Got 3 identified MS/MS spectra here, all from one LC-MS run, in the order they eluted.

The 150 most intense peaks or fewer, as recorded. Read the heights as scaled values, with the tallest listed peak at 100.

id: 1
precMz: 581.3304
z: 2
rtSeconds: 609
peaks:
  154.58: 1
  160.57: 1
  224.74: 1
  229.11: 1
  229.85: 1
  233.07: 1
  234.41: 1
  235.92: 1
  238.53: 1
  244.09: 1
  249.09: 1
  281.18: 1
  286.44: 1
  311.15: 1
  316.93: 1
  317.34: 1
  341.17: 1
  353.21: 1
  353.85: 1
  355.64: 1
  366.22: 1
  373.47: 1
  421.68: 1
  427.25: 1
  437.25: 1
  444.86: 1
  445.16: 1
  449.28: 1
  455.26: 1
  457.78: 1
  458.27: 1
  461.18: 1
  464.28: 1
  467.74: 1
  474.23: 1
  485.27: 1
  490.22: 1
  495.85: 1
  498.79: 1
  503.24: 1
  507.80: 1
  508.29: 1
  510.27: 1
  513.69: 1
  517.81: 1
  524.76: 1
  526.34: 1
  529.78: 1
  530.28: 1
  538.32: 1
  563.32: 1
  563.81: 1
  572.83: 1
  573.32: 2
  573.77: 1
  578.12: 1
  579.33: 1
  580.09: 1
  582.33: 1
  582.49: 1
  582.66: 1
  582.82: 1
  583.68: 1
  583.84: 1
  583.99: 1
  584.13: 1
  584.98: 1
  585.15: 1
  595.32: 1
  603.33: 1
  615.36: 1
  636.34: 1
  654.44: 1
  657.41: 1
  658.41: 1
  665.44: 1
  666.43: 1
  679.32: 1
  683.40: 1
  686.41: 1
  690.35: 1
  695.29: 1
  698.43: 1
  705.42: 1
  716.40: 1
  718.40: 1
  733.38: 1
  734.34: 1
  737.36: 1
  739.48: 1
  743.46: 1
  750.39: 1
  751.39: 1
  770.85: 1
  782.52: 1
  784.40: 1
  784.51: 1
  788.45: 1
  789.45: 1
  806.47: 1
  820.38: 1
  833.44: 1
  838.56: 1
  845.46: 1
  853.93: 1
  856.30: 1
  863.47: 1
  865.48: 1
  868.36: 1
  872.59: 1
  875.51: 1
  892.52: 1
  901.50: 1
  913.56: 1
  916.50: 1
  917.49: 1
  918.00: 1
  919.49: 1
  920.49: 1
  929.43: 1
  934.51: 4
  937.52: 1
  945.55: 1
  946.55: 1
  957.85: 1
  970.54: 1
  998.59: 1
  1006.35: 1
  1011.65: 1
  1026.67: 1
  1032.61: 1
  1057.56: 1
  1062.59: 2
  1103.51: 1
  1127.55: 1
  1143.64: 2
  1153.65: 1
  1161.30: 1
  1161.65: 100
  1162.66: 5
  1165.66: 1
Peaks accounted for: 526.34 (b5), 572.83 (precursor-NH3(2+)), 636.34 (y5), 654.44 (b6), 750.39 (y6), 751.39 (y6 isotope), 782.52 (b7), 845.46 (y7-H2O), 863.47 (y7), 916.50 (y8-H2O), 917.49 (y8-NH3), 934.51 (y8)
ID: VKALNKKMTE
Conf.: high, 90%
Competing matches: nothing close
Share of listed intensity explained: 7%
Protein match: Ribosome-binding protein 1 (tcc-1, Q9GRZ9)
Measured neutral mass: 1160.646 Da

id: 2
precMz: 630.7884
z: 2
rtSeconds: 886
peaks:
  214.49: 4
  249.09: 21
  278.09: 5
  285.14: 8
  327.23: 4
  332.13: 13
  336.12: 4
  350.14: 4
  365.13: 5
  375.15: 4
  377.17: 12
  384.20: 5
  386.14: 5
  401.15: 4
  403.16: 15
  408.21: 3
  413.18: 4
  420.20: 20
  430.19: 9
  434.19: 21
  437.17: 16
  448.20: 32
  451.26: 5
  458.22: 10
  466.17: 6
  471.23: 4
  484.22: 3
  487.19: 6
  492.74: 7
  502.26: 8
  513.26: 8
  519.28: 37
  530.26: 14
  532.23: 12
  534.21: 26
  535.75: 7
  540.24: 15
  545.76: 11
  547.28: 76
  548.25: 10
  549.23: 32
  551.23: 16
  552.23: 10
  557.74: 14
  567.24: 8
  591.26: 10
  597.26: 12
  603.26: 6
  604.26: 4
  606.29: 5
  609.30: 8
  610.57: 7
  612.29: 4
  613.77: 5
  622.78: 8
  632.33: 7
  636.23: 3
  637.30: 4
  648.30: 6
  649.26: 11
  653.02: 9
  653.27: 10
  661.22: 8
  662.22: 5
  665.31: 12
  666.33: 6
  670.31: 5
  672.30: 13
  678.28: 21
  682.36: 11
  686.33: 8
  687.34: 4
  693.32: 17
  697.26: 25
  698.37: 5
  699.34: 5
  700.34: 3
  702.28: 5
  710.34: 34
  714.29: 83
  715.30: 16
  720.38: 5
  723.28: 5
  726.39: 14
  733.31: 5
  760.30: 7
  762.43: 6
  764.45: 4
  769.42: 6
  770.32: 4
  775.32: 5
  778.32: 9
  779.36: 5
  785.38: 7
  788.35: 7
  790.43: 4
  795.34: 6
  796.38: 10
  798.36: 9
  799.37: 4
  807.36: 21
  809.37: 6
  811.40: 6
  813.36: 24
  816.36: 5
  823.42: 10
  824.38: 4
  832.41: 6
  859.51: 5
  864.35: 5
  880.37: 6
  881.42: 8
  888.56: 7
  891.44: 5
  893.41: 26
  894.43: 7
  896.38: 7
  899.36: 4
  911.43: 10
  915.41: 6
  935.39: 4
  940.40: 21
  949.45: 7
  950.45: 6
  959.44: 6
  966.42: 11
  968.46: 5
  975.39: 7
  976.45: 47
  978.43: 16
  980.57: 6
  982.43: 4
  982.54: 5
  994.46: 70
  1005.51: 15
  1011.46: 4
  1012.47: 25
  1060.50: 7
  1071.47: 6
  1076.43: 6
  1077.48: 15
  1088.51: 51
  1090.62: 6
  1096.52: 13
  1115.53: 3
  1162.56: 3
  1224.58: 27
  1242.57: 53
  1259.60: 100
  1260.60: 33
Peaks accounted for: 530.26 (b5-NH3), 534.21 (y5-NH3), 540.24 (internal NYVY), 547.28 (b5), 551.23 (y5), 552.23 (y5 isotope), 682.36 (a6), 693.32 (b6-NH3), 697.26 (y6-NH3), 710.34 (b6), 714.29 (y6), 715.30 (y6 isotope), 795.34 (y7-H2O), 807.36 (b7-NH3), 813.36 (y7), 824.38 (b7), 893.41 (b8-H2O), 911.43 (b8), 994.46 (b9-H2O), 1012.47 (b9)
ID: IGNYVYNSTTE
Conf.: very high, 99%
Competing matches: nothing close
Share of listed intensity explained: 29%
Protein match: WD_REPEATS_REGION domain-containing protein (CELE_F02E9.10, A5Z2V7)
Measured neutral mass: 1259.562 Da

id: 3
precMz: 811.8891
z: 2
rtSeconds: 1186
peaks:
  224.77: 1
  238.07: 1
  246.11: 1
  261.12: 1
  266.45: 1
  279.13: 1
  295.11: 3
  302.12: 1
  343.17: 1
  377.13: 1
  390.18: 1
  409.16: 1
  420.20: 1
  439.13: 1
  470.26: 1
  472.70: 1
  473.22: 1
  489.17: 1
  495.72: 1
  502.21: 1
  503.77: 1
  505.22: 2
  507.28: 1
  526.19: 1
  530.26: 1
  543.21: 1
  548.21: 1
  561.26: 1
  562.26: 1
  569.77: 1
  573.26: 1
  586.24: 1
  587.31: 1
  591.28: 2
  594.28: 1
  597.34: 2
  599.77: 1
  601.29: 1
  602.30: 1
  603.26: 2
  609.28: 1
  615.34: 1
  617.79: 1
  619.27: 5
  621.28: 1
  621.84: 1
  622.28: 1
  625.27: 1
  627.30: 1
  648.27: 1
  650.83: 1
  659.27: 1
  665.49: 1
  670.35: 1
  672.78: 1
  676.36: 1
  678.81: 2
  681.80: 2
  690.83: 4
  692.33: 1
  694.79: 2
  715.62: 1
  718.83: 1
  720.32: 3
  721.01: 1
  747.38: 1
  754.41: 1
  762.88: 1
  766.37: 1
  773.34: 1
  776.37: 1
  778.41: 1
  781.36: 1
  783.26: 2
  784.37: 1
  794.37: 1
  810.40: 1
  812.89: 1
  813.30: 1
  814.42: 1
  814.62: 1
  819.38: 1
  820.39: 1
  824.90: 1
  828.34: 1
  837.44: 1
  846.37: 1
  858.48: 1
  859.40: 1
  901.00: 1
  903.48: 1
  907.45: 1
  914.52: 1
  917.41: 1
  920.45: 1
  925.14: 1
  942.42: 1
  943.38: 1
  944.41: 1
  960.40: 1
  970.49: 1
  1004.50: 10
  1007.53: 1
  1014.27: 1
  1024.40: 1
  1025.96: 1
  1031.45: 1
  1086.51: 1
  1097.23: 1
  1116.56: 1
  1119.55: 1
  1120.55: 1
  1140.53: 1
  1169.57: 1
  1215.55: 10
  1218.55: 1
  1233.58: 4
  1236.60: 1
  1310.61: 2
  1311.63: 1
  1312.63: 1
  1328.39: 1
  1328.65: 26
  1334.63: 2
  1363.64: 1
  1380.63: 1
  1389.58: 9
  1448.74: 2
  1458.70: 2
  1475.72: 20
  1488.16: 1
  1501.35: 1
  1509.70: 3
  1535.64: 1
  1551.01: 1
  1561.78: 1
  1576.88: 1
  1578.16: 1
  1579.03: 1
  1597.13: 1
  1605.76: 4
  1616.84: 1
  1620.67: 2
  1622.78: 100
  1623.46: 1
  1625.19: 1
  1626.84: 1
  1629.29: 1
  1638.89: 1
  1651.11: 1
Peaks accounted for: 505.22 (b4), 507.28 (y4), 591.28 (a5), 599.77 (b10-NH3(2+)), 619.27 (b5), 690.83 (y11(2+)), 778.41 (y6), 828.34 (b7-NH3), 907.45 (y7), 943.38 (b8-NH3), 960.40 (b8), 1004.50 (y8), 1215.55 (b10), 1233.58 (y10), 1310.61 (b11-H2O), 1311.63 (b11-H2O isotope), 1312.63 (b11-H2O 2nd isotope), 1328.65 (b11), 1363.64 (y11-NH3), 1380.63 (y11), 1458.70 (b12-NH3), 1475.72 (b12), 1509.70 (y12), 1622.78 (precursor)
ID: IEFDNPEDRVLFE
Conf.: very high, 99%
Competing matches: nothing close
Share of listed intensity explained: 64%
Protein match: Protein BCCIP homolog (ZK1127.4, Q23402)
Measured neutral mass: 1621.764 Da

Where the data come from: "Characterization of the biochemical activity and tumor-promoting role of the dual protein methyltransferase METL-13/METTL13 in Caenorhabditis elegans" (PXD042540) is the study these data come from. Sample from Caenorhabditis elegans. The study tests whether the C. elegans METTL13 ortholog METL-13 methylates elongation factor EEF-1A at the N-terminal G2 and at K55, as the human enzyme does. EEF-1A was enriched from wild-type and metl-13(tm6870) mutant worm extracts, and its methylation was measured by LC-MS/MS. Enzyme used for proteolysis: Glu-C.